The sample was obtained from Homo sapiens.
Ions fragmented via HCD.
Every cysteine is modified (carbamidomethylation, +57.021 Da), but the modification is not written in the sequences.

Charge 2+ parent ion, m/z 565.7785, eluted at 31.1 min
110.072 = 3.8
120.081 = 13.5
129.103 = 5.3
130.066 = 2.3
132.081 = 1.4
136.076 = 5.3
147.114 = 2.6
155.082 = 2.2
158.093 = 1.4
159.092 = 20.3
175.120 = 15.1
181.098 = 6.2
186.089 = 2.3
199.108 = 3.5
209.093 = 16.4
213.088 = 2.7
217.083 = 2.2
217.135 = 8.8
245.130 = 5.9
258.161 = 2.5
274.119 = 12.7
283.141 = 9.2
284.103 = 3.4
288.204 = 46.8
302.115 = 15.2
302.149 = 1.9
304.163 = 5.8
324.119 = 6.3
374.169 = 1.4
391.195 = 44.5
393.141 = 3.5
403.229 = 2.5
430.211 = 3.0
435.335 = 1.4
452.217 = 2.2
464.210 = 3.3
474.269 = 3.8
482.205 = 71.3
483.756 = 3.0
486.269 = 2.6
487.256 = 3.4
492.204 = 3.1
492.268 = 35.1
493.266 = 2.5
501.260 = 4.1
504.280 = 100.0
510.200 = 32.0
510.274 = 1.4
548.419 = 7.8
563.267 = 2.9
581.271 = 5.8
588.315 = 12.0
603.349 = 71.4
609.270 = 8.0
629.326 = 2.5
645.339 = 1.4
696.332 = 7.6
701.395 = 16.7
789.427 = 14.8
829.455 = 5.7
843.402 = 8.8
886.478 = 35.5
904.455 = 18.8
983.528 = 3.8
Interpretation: EPDWVLSER [very strong]
Theoretical neutral mass: 1129.5404 Da | Precursor error: +1.8 ppm | Bond coverage: 8 of 8 | Protein: Reticulocalbin-1 (RCN1, Q15293) | Species: Homo sapiens | Observed mass: 1129.542 Da | Residues whose order the peaks leave open: none
Matched peaks: y1-NH3 at 158.093, imm. W at 159.092, y1 at 175.120, a2 at 199.108, b2-H2O at 209.093, int(PD) at 213.088, int(SE) at 217.083, int(DW-CO) at 274.119, int(DW) at 302.115, y2 at 304.163, b3-H2O at 324.119, y3-NH3 at 374.169, y3 at 391.195, y4-H2O at 486.269, y4-NH3 at 487.256, y8²⁺ at 501.260, y4 at 504.280, b4-H2O at 510.200, y5 at 603.349, b5-H2O at 609.270, y6 at 789.427, y7 at 904.455